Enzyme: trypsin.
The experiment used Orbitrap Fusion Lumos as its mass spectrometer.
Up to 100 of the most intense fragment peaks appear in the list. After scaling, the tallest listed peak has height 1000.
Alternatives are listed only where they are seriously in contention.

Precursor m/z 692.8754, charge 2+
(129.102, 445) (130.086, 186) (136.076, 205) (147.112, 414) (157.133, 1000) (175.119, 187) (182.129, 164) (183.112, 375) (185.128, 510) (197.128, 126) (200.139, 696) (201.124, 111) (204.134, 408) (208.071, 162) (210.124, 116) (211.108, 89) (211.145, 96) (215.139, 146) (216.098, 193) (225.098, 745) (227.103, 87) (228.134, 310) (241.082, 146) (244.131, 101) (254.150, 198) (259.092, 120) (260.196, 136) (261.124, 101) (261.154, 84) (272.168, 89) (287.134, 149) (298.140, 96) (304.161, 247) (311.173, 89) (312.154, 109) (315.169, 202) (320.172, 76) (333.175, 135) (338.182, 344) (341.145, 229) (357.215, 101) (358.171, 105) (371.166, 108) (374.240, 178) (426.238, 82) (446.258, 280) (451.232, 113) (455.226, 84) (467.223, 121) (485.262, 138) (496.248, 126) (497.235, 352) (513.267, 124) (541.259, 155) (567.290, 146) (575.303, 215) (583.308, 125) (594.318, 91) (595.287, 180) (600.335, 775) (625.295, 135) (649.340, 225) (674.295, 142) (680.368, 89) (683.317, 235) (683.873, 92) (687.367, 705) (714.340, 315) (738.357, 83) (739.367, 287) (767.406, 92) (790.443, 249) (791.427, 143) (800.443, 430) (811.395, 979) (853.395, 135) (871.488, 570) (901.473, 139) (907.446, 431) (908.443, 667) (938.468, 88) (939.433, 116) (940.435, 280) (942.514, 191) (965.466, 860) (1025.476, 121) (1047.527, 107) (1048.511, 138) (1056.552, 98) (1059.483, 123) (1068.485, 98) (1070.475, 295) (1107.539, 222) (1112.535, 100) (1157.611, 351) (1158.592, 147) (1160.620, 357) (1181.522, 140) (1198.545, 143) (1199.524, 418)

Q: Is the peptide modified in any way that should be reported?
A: No.

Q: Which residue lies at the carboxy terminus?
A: K (lysine).

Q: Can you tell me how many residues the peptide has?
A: It contains 13 residues.

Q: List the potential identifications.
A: QVTNAALSPENIK [0.99]

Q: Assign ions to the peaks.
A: 600.335 (y5), 687.367 (y6), 200.139 (a2), 871.488 (y8), 129.102 (y1-18), 800.443 (y7), 147.112 (y1), 497.235 (b5-17), 1157.611 (y11), 228.134 (b2), 341.145 (int(PEN)), 1107.539 (b11-18), 942.514 (y9), 130.086 (y1-17), 374.240 (y3), 287.134 (int(TNA)), 567.290 (b6-18), 260.196 (y2), 496.248 (b5-18), 583.308 (y5-17), 210.124 (b2-18), 312.154 (b3-17), 358.171 (int(TNAA)), 357.215 (y3-17), 683.873 (precursor-18^2+), 767.406 (b8-18), 211.108 (b2-17), 311.173 (b3-18), 680.368 (b7-18)
Probable co-eluting peptide: ALEESNYELEGK (2+, m/z 691.33): 185.128 (b2), 204.134 (y2), 333.175 (y3), 446.258 (y4), 575.303 (y5), 1068.485 (y9)